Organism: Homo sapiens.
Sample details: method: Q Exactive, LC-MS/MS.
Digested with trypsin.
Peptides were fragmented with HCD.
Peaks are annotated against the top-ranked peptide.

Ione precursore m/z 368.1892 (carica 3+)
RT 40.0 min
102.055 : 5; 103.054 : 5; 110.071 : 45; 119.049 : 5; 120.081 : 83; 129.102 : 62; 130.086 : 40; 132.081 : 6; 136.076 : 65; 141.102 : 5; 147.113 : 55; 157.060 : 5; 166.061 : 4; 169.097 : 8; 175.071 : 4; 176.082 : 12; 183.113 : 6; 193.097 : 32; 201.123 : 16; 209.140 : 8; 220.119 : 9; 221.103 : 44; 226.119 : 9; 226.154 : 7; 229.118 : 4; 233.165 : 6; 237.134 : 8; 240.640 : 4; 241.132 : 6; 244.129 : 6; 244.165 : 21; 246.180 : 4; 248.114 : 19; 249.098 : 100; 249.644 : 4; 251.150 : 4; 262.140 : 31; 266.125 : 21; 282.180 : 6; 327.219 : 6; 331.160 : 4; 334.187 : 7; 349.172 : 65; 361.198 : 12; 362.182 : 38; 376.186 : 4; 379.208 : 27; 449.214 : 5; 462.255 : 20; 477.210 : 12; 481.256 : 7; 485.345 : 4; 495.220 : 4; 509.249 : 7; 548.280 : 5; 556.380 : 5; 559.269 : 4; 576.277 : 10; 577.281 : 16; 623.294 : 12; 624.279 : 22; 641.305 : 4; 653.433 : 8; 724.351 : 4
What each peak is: y_1+ +K at 147.113, y_2+ +D at 262.140, y_3+ +S at 349.172, y_4+ +L at 462.255, y_5+ +D at 577.281, y_6+ +F at 724.351, b_2+ +QH at 266.125, b_3+ +L at 379.208, b_5+ +FD at 641.305, y_1-H2O+ at 129.102, y_1-NH3+ at 130.086, y_2-H2O+ at 244.129, y_3-H2O+ at 331.160, y_5-H2O+ at 559.269, b_2-H2O+ at 248.114, b_2-NH3+ at 249.098, b_3-H2O+ at 361.198, b_4-NH3+ at 509.249, b_5-H2O+ at 623.294, b_5-NH3+ at 624.279, precursor-H2O+++ at 362.182, internal LS-H2O at 183.113, internal LS at 201.123, internal DL at 229.118, internal HL at 251.150, internal LFD at 376.186, immonium H at 110.071, immonium F at 120.081
Proposed sequence: QHLFDLSDK (99%)
Modifications: none
Chemical formula: C49H75N13O16
Share of listed intensity explained: 67%
Neutral mass: 1101.546 Da